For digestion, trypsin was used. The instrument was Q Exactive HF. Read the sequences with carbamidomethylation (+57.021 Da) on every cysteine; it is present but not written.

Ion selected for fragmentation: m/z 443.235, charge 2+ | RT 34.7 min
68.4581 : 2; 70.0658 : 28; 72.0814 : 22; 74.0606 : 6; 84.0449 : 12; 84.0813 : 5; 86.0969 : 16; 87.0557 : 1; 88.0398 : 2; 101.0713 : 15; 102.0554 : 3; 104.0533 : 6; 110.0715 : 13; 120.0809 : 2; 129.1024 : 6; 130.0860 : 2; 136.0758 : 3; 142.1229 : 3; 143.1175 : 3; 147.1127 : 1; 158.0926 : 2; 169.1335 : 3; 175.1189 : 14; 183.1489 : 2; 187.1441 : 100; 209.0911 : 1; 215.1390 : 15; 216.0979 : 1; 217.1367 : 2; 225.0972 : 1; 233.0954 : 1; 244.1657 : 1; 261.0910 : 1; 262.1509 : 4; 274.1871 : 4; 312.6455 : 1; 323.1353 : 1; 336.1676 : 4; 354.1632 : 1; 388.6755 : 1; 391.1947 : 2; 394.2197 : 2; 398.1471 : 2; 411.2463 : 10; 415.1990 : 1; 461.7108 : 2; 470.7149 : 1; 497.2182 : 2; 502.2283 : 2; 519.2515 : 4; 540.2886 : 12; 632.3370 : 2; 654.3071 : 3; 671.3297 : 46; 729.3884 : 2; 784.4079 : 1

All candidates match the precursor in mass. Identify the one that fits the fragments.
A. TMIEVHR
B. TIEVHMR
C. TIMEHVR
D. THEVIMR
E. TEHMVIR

C, which is TIMEHVR.

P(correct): 99%
Fragment ions: [(72.0814, "V immonium"), (74.0606, "a1"), (84.0449, "E-H2O immonium"), (86.0969, "L/I immonium"), (102.0554, "E immonium"), (104.0533, "M immonium"), (110.0715, "H immonium"), (158.0926, "y1-NH3"), (175.1189, "y1"), (187.1441, "a2"), (215.1390, "b2"), (233.0954, "int. ME-CO"), (261.0910, "int. ME"), (274.1871, "y2"), (336.1676, "y5++"), (394.2197, "y3-NH3"), (398.1471, "int. MEH"), (411.2463, "y3"), (497.2182, "int. MEHV"), (540.2886, "y4"), (654.3071, "y5-NH3"), (671.3297, "y5"), (784.4079, "y6")]